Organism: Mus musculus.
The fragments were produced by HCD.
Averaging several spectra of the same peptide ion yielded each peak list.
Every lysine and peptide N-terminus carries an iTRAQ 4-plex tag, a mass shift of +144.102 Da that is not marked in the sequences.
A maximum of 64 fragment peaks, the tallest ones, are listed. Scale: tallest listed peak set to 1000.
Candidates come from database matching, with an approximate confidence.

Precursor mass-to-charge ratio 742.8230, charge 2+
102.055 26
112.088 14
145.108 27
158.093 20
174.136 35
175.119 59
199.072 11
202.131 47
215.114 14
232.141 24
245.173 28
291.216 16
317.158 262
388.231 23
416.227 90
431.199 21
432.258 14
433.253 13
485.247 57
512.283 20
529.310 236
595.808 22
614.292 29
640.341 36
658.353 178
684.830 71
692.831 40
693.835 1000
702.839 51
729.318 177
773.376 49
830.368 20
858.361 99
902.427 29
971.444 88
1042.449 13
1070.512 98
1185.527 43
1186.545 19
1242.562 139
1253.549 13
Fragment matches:
- y1, 175.119
- y2, 232.141
- y4, 432.258
- y5, 529.310
- y6, 658.353
- y7, 773.376
- y8, 902.427
- b1, 202.131
- b2, 317.158
- b3, 416.227
- y1-NH3, 158.093
- y2-NH3, 215.114
- y5-NH3, 512.283
- y6-H2O, 640.341
- y9-H3PO4, 971.444
- y10-H3PO4, 1070.512
- b4-H3PO4, 485.247
- b5-H3PO4, 614.292
- b6-H3PO4, 729.318
- b7-H3PO4, 858.361
- b9-H3PO4, 1042.449
- a1, 174.136
- a3, 388.231
- precursor-H3PO4²⁺, 693.835
- imm. E, 102.055
- imm. R-NH3, 112.088
- tag ion, 145.108
Candidate peptides:
#1 GDVS(ph)EDEPSLGR | 0.99
Mods: phosphorylation on S4 | Molecular formula: C54[13C]3H94N16[15N]O27P | Calculated mass: 1483.6314 Da | Share of listed intensity explained: 85% | Backbone bonds with an ion: 10 of 11 | Taxon: Mus musculus | Order not shown by the fragments: S9-L10